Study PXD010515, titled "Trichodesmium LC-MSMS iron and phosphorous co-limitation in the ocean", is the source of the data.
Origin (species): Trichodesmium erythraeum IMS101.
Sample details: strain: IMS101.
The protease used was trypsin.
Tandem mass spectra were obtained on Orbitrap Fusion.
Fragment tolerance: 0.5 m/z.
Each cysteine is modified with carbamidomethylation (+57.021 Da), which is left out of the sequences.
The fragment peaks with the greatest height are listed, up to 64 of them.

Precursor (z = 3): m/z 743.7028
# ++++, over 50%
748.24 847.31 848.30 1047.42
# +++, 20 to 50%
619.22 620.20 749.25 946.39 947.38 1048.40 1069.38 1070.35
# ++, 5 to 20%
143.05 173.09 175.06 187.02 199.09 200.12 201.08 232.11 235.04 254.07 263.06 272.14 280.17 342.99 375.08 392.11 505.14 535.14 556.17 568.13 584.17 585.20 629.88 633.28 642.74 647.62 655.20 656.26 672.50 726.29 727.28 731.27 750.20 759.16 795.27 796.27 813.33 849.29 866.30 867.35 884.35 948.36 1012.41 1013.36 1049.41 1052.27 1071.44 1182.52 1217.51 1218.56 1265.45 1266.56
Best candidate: MMLAHAASAQGITVVENICGR (99%)
Molecular formula: C92H157N29O29S3
Calculated monoisotopic mass: 2228.0864 Da
Precursor error: +0.1 ppm
Explained intensity: 76%
Cleavages seen: 17 of 20
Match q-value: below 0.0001
Organism: Trichodesmium erythraeum
Neutral mass: 2228.087 Da
Order taken from the database: L3-H5
Labelled peaks: 175.06 is y1, 232.11 is y2, 235.04 is a2, 263.06 is b2, 392.11 is y3, 505.14 is y4, 535.14 is b11(2+), 556.17 is a5, 584.17 is b5, 619.22 is y5, 620.20 is y5 13C, 633.28 is b13-18(2+), 642.74 is b13(2+), 655.20 is b6, 726.29 is b7, 731.27 is y6-17, 748.24 is y6, 749.25 is y6 13C, 795.27 is b8-18, 813.33 is b8, 847.31 is y7, 848.30 is y7 13C, 866.30 is b9-18, 867.35 is b9-18 13C, 884.35 is b9, 946.39 is y8, 947.38 is y8 13C, 1012.41 is b10, 1047.42 is y9, 1048.40 is y9 13C, 1069.38 is b11, 1070.35 is b11 13C, 1182.52 is b12, 1217.51 is y11, 1218.56 is y11 13C, 1265.45 is b13-18, 1266.56 is b13-17